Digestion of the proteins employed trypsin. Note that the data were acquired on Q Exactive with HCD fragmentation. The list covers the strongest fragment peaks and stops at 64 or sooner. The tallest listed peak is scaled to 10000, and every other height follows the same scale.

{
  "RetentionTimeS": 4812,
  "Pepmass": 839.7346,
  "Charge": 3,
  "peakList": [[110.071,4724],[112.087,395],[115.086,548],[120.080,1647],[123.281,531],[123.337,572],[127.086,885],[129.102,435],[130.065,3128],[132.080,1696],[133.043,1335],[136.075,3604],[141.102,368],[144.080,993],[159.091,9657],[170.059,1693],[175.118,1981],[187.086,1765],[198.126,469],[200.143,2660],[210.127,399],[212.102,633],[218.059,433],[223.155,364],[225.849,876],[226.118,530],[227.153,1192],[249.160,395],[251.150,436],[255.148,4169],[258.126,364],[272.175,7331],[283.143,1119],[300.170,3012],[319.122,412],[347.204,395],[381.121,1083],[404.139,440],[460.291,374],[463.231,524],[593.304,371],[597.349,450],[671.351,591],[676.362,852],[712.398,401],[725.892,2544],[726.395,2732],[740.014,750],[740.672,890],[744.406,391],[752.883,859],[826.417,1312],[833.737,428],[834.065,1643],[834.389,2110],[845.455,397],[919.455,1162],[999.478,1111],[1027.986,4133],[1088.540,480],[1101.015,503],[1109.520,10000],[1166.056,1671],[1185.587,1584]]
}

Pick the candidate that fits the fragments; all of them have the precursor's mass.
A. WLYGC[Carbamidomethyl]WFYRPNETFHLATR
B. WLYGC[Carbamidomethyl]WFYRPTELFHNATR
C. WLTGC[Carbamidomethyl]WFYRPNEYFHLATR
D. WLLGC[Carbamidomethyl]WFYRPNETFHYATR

A, that is, WLYGC[Carbamidomethyl]WFYRPNETFHLATR.

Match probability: 99%
Fragment annotation: y1 = 175.118; y3 = 347.204; y4 = 460.291; y5 = 597.349; y6 = 744.406; y7 = 845.455; y9 = 1088.540; y10 = 1185.587; y10^2 = 593.304; y11^2 = 671.351; y12^2 = 752.883; y13^2 = 826.417; y14^2 = 919.455; y15^2 = 999.478; y16^2 = 1027.986; y17^2 = 1109.520; y17^3 = 740.014; y18^2 = 1166.056; b2 = 300.170; b3 = 463.231; y6-H2O = 726.395; y17-NH3^2 = 1101.015; a2 = 272.175; precursor-H2O^3 = 833.737; precursor-NH3^3 = 834.065; int. PN = 212.102; int. GC[Carbamidomethyl] = 218.059; int. HL-CO = 223.155; int. HL = 251.150; int. YGC[Carbamidomethyl] = 381.121; int. GC[Carbamidomethyl]W = 404.139; imm(H) = 110.071; imm(R-NH3) = 112.087; imm(F) = 120.080; imm(C(cam)) = 133.043; imm(Y) = 136.075; imm(W) = 159.091